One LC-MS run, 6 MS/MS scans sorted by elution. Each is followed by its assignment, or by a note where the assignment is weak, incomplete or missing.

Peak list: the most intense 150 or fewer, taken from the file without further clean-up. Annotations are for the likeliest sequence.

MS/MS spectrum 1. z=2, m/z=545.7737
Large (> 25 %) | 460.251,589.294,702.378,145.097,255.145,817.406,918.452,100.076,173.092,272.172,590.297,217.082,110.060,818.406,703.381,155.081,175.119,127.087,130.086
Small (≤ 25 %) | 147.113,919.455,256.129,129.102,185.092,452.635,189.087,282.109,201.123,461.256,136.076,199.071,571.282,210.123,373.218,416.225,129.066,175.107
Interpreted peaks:
* 460.251 = y4
* 589.294 = y5
* 702.378 = y6
* 145.097 = a2
* 255.145 = y2-NH3
* 817.406 = y7
* 918.452 = y8
* 173.092 = b2
* 272.172 = y2
* 590.297 = y5 iso1
* 217.082 = internal-TD
* 818.406 = y7 iso1
* 703.381 = y6 iso1
* 155.081 = b2-H2O
* 175.119 = y1
* 919.455 = y8 iso1
* 256.129 = b3-H2O
* 189.087 = internal-ST
* 461.256 = y4 iso1
* 199.071 = internal-TD-H2O
* 571.282 = y5-H2O
* 373.218 = y3
Possible sequences:
  ATTDLESTPR | firm
PTMs: none | Theoretical neutral mass: 1089.5302 Da | Bonds covered: 8 of 9 | Protein's organism: Equus caballus | Neutral mass: 1089.533 Da

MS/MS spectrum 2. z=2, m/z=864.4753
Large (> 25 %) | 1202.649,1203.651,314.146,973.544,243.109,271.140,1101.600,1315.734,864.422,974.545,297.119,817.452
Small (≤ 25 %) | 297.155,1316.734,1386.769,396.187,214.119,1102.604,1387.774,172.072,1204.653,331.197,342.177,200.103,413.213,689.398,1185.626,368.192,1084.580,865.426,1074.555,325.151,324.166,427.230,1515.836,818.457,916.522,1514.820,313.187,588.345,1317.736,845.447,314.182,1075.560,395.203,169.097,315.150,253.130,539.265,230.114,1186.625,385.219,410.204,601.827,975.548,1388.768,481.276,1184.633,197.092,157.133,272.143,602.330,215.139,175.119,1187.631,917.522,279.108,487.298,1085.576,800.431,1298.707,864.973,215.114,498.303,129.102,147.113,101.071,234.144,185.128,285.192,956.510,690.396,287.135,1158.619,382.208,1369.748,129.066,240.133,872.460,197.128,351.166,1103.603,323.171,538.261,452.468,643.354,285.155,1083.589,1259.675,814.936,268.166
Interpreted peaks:
* 1202.649 = y11
* 1203.651 = y11 iso1
* 314.146 = internal-NGAA
* 973.544 = y9
* 243.109 = internal-NGA
* 271.140 = b3
* 1101.600 = y10
* 1315.734 = y12
* 974.545 = y9 iso1
* 817.452 = y7
* 1316.734 = y12 iso1
* 1386.769 = y13
* 396.187 = b5-NH3
* 214.119 = b2
* 1102.604 = y10 iso1
* 1387.774 = y13 iso1
* 172.072 = internal-NG
* 1204.653 = y11 iso2
* 331.197 = y3
* 342.177 = b4
* 200.103 = internal-GAA
* 413.213 = b5
* 689.398 = y6
* 1185.626 = y11-NH3
* 1084.580 = y10-NH3
* 325.151 = b4-NH3
* 324.166 = b4-H2O
* 1515.836 = y15 iso1
* 818.457 = y7 iso1
* 916.522 = y8
* 1514.820 = y15
* 313.187 = y3-H2O
* 588.345 = y5
* 1317.736 = y12 iso2
* 314.182 = a4
* 395.203 = b5-H2O
* 315.150 = internal-NGAA iso1
* 253.130 = b3-H2O
* 230.114 = internal-TQ
* 1186.625 = y11-NH3 iso1
* 385.219 = a5
* 601.827 = y11++
* 975.548 = y9 iso2
* 1388.768 = y13 iso2
* 1184.633 = y11-H2O
* 197.092 = b2-NH3
* 157.133 = internal-AI-CO
* 272.143 = b3 iso1
* 602.330 = y11++ iso1
* 215.139 = internal-IT
* 1187.631 = y11-NH3 iso2
* 917.522 = y8 iso1
* 487.298 = y4
* 1085.576 = y10-NH3 iso1
* 800.431 = y7-NH3
* 1298.707 = y12-NH3
* 129.102 = y1-H2O
* 147.113 = y1
* 101.071 = Q immonium
* 234.144 = y2
* 185.128 = internal-AI
* 956.510 = y9-NH3
* 690.396 = y6 iso1
* 287.135 = internal-TQG
* 1369.748 = y13-NH3
* 129.066 = internal-GA
* 197.128 = internal-IT-H2O
* 1103.603 = y10 iso2
* 285.155 = internal-QGV
* 1083.589 = y10-H2O
* 814.936 = y16++
Possible sequences:
  VNGAAITQGVQTTRPSK | firm
PTMs: none | Theoretical neutral mass: 1726.9326 Da | Bonds covered: 16 of 16 | Protein's organism: Equus caballus | Neutral mass: 1726.936 Da

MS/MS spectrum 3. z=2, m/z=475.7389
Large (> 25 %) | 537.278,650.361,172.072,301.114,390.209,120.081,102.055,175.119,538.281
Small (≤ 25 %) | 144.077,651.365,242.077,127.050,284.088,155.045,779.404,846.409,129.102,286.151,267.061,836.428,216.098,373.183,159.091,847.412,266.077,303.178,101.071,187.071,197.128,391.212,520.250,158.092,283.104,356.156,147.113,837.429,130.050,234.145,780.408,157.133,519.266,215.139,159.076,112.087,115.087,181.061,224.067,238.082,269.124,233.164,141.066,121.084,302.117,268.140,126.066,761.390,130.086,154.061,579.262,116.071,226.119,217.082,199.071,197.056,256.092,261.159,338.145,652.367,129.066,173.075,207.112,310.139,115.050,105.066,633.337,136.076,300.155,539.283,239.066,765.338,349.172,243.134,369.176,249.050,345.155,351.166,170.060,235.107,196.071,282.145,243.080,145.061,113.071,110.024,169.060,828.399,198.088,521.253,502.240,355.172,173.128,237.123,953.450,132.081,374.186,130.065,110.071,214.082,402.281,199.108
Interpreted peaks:
* 537.278 = y4
* 650.361 = y5
* 172.072 = b2
* 301.114 = b3
* 390.209 = y3
* 120.081 = F immonium
* 102.055 = E immonium
* 175.119 = y1
* 538.281 = y4 iso1
* 144.077 = a2
* 651.365 = y5 iso1
* 284.088 = b3-NH3
* 155.045 = b2-NH3
* 779.404 = y6
* 286.151 = y2-NH3
* 836.428 = y7
* 216.098 = internal-SQ
* 373.183 = y3-NH3
* 303.178 = y2
* 101.071 = Q immonium
* 187.071 = internal-GE
* 391.212 = y3 iso1
* 520.250 = y4-NH3
* 158.092 = y1-NH3
* 283.104 = b3-H2O
* 837.429 = y7 iso1
* 780.408 = y6 iso1
* 519.266 = y4-H2O
* 215.139 = internal-EI-CO
* 159.076 = internal-GE-CO
* 112.087 = R-NH3 immonium
* 233.164 = internal-IF-CO
* 121.084 = F immonium iso1
* 302.117 = b3 iso1
* 761.390 = y6-H2O
* 154.061 = b2-H2O
* 261.159 = internal-IF
* 652.367 = y5 iso2
* 173.075 = b2 iso1
* 207.112 = internal-FS-CO
* 633.337 = y5-NH3
* 300.155 = internal-GEI
* 539.283 = y4 iso2
* 243.134 = internal-EI
* 235.107 = internal-FS
* 282.145 = internal-GEI-H2O
* 169.060 = internal-GE-H2O
* 198.088 = internal-SQ-H2O
* 521.253 = y4-NH3 iso1
* 374.186 = y3-NH3 iso1
Possible sequences:
  NGEIFSQR | firm
PTMs: none | Theoretical neutral mass: 949.4617 Da | Bonds covered: 7 of 7 | Protein's organism: Equus caballus | Neutral mass: 949.463 Da

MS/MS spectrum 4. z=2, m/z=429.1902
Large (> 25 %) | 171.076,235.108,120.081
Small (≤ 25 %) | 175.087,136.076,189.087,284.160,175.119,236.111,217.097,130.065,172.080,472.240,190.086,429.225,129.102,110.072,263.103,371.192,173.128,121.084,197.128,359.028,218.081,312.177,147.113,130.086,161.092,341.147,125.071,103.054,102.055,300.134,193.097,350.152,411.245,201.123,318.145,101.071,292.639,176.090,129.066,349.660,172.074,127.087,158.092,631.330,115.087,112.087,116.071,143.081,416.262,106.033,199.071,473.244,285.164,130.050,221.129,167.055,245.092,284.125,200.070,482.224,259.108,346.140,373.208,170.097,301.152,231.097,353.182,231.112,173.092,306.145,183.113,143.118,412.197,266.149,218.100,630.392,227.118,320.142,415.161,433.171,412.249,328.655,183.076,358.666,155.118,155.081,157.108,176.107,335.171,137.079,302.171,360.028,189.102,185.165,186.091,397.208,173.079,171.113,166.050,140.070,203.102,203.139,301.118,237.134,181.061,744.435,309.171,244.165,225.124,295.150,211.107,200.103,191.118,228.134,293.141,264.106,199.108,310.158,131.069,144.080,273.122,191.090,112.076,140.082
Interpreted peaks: no assignments
Possible sequences: no reliable match
Neutral mass: 856.366 Da

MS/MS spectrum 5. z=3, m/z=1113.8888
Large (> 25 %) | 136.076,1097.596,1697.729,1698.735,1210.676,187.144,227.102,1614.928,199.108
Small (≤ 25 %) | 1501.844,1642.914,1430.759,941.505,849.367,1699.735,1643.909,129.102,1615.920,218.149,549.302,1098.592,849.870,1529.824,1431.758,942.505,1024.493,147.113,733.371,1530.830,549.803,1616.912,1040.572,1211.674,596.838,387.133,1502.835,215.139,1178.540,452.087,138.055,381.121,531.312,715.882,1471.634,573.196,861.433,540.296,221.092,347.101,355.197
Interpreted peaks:
* 136.076 = Y immonium
* 1097.596 = b11
* 1697.729 = y15
* 1698.735 = y15 iso1
* 1210.676 = b12
* 187.144 = a2
* 227.102 = internal-PE
* 1614.928 = a16
* 199.108 = internal-PE-CO
* 1501.844 = a15
* 1642.914 = b16
* 1430.759 = b14
* 941.505 = b9
* 849.367 = y15++
* 1699.735 = y15 iso2
* 1643.909 = b16 iso1
* 129.102 = y1-H2O
* 1615.920 = a16 iso1
* 218.149 = y2
* 549.302 = b11++
* 1098.592 = b11 iso1
* 849.870 = y15++ iso1
* 1529.824 = b15
* 1431.758 = b14 iso1
* 942.505 = b9 iso1
* 1024.493 = y9
* 147.113 = y1
* 733.371 = y7
* 1530.830 = b15 iso1
* 549.803 = b11++ iso1
* 1616.912 = a16 iso2
* 1040.572 = b10
* 1211.674 = b12 iso1
* 596.838 = b12-H2O++
* 387.133 = internal-PEC(cam)
* 1502.835 = a15 iso1
* 215.139 = b2
* 531.312 = y5
* 715.882 = b14++
* 1471.634 = y13
* 573.196 = internal-PEC(cam)GE
* 861.433 = y8
* 540.296 = b11-H2O++
* 221.092 = internal-YG
* 347.101 = internal-EC(cam)G
* 355.197 = b4-H2O
Possible sequences:
  TLSALRSPDVGLYGVIPEC(cam)GETYQSDLAEAK | firm
PTMs: carbamidomethylation on C19 | Theoretical neutral mass: 3338.6340 Da | Bonds covered: 15 of 30 | Neutral mass: 3338.645 Da

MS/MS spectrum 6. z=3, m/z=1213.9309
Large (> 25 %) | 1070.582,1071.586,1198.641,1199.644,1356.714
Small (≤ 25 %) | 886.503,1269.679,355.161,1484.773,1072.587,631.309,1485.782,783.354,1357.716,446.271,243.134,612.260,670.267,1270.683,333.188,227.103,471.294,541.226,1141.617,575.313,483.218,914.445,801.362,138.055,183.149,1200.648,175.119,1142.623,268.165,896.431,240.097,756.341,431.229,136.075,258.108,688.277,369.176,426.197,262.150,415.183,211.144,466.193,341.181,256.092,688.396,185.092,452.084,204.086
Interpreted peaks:
* 1070.582 = y10
* 1071.586 = y10 iso1
* 1198.641 = y12
* 1199.644 = y12 iso1
* 1356.714 = y14
* 886.503 = y8
* 1269.679 = y13
* 355.161 = internal-PEQ
* 1484.773 = y16
* 1072.587 = y10 iso2
* 631.309 = internal-PLGYAE
* 1485.782 = y16 iso1
* 783.354 = b8-H2O
* 1357.716 = y14 iso1
* 446.271 = y4
* 243.134 = internal-EL
* 612.260 = internal-PEQQE
* 670.267 = b7-H2O
* 1270.683 = y13 iso1
* 333.188 = y3
* 227.103 = internal-EP
* 541.226 = b6-H2O
* 1141.617 = y11
* 575.313 = y5
* 483.218 = internal-PEQQ
* 914.445 = b9
* 801.362 = b8
* 183.149 = internal-LP-CO
* 1200.648 = y12 iso2
* 175.119 = y1
* 1142.623 = y11 iso1
* 268.165 = internal-PLG
* 896.431 = b9-H2O
* 240.097 = internal-EQ-H2O
* 431.229 = internal-PLGY
* 136.075 = Y immonium
* 258.108 = internal-EQ
* 688.277 = b7
* 369.176 = b4-H2O
* 426.197 = b5-H2O
* 262.150 = y2
* 415.183 = internal-LGDE
* 211.144 = internal-LP
* 256.092 = b3-H2O
* 688.396 = y6
* 185.092 = internal-PS
Possible sequences:
  EGSLGDELLPLGYAEPEQQEGASAGAPSPTLELASR | good
PTMs: none | Theoretical neutral mass: 3638.7588 Da | Bonds covered: 16 of 35 | Protein's organism: Equus caballus | Neutral mass: 3638.771 Da

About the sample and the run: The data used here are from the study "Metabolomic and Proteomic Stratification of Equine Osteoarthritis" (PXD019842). Species sampled: Equus caballus. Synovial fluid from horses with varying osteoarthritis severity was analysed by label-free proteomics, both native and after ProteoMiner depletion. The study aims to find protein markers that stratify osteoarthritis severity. The sample: material: synovial fluid; extract: ProteoMiner depleted. Digestion of the proteins employed trypsin. The spectra were recorded on Q Exactive.